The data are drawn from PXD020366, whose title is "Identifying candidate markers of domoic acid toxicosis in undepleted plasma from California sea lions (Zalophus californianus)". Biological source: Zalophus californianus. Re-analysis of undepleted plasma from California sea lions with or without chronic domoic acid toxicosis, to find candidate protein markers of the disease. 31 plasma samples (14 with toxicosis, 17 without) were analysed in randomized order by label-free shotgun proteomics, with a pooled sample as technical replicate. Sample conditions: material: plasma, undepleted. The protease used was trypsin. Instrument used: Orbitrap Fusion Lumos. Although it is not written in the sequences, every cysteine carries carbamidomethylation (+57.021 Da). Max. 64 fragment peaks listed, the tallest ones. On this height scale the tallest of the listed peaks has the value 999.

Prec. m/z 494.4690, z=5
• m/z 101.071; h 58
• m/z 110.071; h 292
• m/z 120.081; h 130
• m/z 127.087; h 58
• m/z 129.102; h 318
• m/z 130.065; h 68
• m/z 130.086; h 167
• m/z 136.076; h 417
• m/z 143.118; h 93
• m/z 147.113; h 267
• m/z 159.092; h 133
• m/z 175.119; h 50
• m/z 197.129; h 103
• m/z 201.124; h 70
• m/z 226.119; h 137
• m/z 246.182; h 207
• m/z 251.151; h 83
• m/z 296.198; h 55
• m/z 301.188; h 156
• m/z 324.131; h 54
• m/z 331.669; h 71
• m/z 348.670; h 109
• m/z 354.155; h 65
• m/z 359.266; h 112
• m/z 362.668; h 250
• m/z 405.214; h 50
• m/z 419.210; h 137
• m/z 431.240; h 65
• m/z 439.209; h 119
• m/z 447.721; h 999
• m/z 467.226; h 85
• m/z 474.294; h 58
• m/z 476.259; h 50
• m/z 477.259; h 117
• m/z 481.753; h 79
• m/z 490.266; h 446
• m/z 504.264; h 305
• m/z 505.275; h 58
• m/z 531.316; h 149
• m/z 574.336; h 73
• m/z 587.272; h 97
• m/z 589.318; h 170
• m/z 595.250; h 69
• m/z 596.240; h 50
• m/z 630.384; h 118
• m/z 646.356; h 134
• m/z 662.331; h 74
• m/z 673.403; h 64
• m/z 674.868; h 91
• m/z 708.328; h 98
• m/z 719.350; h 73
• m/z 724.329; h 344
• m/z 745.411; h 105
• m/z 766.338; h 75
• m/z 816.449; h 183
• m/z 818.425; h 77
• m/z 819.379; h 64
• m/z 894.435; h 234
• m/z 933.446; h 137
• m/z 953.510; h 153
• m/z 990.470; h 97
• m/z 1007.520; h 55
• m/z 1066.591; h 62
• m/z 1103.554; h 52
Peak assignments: immonium Q at 101.071, immonium H at 110.071, y1-18 at 129.102, y1-17 at 130.086, y1 at 147.113, int PQ at 226.119, y2 at 246.182, int HL at 251.151, a3 at 301.188, int HAD at 324.131, b6-17^2+ at 354.155, y3 at 359.266, b6^2+ at 362.668, b7^2+ at 419.210, y12^3+ at 431.240, b8-17^2+ at 439.209, b8^2+ at 447.721, y4 at 474.294, y9^2+ at 477.259, b9^2+ at 504.264, y5 at 531.316, b5 at 587.272, b11^2+ at 589.318, y6 at 630.384, y12^2+ at 646.356, int PQLHAD at 662.331, y13^2+ at 674.868, b6 at 724.329, y7 at 745.411, y8 at 816.449, b15-17^2+ at 818.425, b8 at 894.435, y9 at 953.510, b9 at 1007.520, y10 at 1066.591
Proposed peptides:
  KAEEEHLGILGPQLHADVGDIVK [secure]
Mods: none
Formula: C109H178N30O35
Calculated mass: 2467.3071 Da
Precursor error: +0.6 ppm
Explained intensity: 67%
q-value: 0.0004
Source protein: Ceruloplasmin (LOC113918504, A0A6J2CL08)
Position in protein: 799-821
Protein's organism: Zalophus californianus
Residues the ladder does not order: K1-E5, P12-Q13